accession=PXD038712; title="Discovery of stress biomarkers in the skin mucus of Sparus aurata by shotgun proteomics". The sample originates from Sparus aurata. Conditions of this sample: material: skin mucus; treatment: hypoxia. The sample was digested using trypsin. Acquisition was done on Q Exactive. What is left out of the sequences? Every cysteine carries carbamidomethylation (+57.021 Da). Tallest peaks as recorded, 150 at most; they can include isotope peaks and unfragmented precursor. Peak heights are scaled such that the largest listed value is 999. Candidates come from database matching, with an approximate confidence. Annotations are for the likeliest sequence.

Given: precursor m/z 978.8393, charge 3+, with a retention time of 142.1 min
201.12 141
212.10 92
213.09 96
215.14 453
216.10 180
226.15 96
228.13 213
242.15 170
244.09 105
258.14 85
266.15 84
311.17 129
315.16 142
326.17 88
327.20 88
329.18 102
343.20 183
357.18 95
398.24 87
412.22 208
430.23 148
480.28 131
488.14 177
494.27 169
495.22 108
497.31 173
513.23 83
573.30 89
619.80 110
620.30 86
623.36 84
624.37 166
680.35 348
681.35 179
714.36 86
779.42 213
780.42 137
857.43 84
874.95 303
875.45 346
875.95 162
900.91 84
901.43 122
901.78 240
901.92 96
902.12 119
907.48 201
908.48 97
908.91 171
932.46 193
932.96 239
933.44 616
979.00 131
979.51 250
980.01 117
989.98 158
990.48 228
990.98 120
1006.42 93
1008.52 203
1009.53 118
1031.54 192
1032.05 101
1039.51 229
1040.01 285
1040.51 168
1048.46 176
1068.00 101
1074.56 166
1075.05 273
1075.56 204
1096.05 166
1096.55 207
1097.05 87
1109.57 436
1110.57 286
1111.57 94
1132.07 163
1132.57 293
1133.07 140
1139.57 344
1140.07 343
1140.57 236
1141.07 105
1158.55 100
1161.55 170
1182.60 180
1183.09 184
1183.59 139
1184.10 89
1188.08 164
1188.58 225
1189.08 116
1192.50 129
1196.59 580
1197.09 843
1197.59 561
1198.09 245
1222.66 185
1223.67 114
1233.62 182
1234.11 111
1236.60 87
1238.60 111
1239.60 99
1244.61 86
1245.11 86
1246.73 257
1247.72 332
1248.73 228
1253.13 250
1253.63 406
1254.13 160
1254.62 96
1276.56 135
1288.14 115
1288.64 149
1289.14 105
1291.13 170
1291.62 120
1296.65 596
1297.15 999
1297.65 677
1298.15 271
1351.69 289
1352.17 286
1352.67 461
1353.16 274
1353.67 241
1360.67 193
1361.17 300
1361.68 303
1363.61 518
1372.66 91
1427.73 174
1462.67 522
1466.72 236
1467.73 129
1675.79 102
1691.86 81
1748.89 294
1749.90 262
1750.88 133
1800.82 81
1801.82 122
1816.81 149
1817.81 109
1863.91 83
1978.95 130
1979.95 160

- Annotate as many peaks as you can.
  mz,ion
494.27,y4
680.35,y5
779.42,y6
907.48,y7
1008.52,y8
1109.57,y9
1222.66,y10
1351.69,y11
1466.72,y12
1691.86,y14
1748.89,y15
874.95,y15(2+)
1863.91,y16
932.46,y16(2+)
1978.95,y17
989.98,y17(2+)
1039.51,y18(2+)
1096.05,y19(2+)
1139.57,y20(2+)
1196.59,y21(2+)
1253.13,y22(2+)
1296.65,y23(2+)
1360.67,y24(2+)
215.14,b2
343.20,b3
430.23,b4
1188.08,y21-NH3(2+)
1244.61,y22-NH3(2+)
1352.17,y24-NH3(2+)
326.17,b3-NH3
412.22,b4-H2O
201.12,int SI
216.10,int QS
226.15,int PK
228.13,int IN
242.15,int LQ
311.17,int LQS-H2O
315.16,int SIN
329.18,int LQS
681.35,y5+i
780.42,y6+i
875.45,y15(2+)+i
875.95,y15(2+)+2i
908.48,y7+i
932.96,y16(2+)+i
990.48,y17(2+)+i
990.98,y17(2+)+2i
1009.53,y8+i
1040.01,y18(2+)+i
1040.51,y18(2+)+2i
1096.55,y19(2+)+i
1097.05,y19(2+)+2i
1110.57,y9+i
1111.57,y9+2i
1140.07,y20(2+)+i
1140.57,y20(2+)+2i
1141.07,y20(2+)+3i
1188.58,y21-NH3(2+)+i
1189.08,y21-NH3(2+)+2i
1197.09,y21(2+)+i
1197.59,y21(2+)+2i
1198.09,y21(2+)+3i
1245.11,y22-NH3(2+)+i
1253.63,y22(2+)+i
1254.13,y22(2+)+2i
1254.62,y22(2+)+3i
1297.15,y23(2+)+i
1297.65,y23(2+)+2i
1298.15,y23(2+)+3i
1352.67,y24-NH3(2+)+i
1353.16,y24-NH3(2+)+2i
1353.67,y24-NH3(2+)+3i
1361.17,y24(2+)+i
1361.68,y24(2+)+2i
1467.73,y12+i
1749.90,y15+i
1979.95,y17+i

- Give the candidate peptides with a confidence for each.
  TLQSINSLVDDGPKDEITTQVWTFAR [high]